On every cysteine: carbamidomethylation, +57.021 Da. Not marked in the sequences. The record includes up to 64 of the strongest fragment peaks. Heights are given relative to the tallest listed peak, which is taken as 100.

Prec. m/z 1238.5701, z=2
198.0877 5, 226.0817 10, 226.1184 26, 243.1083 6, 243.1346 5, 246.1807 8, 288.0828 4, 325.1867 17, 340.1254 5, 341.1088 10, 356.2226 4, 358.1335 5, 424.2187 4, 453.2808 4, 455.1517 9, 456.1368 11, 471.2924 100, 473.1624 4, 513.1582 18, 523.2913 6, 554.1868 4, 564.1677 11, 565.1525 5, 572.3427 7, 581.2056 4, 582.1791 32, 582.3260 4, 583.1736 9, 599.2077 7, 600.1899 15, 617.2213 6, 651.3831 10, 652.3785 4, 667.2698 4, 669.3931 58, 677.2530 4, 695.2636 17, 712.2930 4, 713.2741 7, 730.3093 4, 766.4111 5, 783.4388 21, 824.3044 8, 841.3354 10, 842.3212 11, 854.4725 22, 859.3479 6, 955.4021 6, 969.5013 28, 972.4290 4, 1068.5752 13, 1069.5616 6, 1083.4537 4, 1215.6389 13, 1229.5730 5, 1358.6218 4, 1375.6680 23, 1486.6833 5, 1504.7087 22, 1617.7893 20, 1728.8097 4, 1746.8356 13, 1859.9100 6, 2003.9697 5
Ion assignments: [(246.1807, "y2 +VK"), (471.2924, "y4 +PQ"), (572.3427, "y5 +T"), (669.3931, "y6 +P"), (783.4388, "y7 +N"), (854.4725, "y8 +A"), (969.5013, "y9 +D"), (1068.5752, "y10 +V"), (1215.6389, "y11 +F"), (1375.6680, "y12 +C"), (1504.7087, "y13 +E"), (1617.7893, "y14 +L"), (1746.8356, "y15 +E"), (1859.9100, "y16 +L"), (2003.9697, "y18 +GS"), (243.1083, "b2 +QN"), (358.1335, "b3 +D"), (473.1624, "b4 +D"), (617.2213, "b6 +GS"), (730.3093, "b7 +L"), (859.3479, "b8 +E"), (972.4290, "b9 +L"), (453.2808, "y4-H2O"), (651.3831, "y6-H2O"), (766.4111, "y7-NH3"), (1486.6833, "y13-H2O"), (1728.8097, "y15-H2O"), (226.0817, "b2-NH3"), (340.1254, "b3-H2O"), (341.1088, "b3-NH3"), (455.1517, "b4-H2O"), (456.1368, "b4-NH3"), (513.1582, "b5-NH3"), (599.2077, "b6-H2O"), (600.1899, "b6-NH3"), (712.2930, "b7-H2O"), (713.2741, "b7-NH3"), (841.3354, "b8-H2O"), (842.3212, "b8-NH3"), (955.4021, "b9-NH3"), (1083.4537, "b10-H2O"), (1229.5730, "parent-H2O^2"), (226.1184, "int(PQ)"), (243.1346, "int(LE)"), (288.0828, "int(DDG)"), (325.1867, "int(PQV)"), (424.2187, "int(PTPQ)"), (523.2913, "int(PTPQV)")]
Peptide candidates:
1) QNDDGSLELECFVDANPTPQVK 0.99
Modifications: only the fixed ones | Chemical formula: C104H162N28O40S | Mass error: +1.3 ppm | Bond coverage: 17 of 21 | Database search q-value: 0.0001 | Source protein: Disorganized muscle protein 1 (dim-1, Q18066) | Organism: Caenorhabditis elegans | Precursor neutral mass: 2475.126 Da | Order not fixed by the main ion series: Q1-N2, G5-S6, P19-Q20, V21-K22

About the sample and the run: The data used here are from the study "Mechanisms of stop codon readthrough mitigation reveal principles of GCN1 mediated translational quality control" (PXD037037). Organisms in this study: Caenorhabditis elegans and Homo sapiens. The enzyme used for digestion was trypsin. Spectra were acquired by HCD fragmentation; the instrument was Q Exactive HF.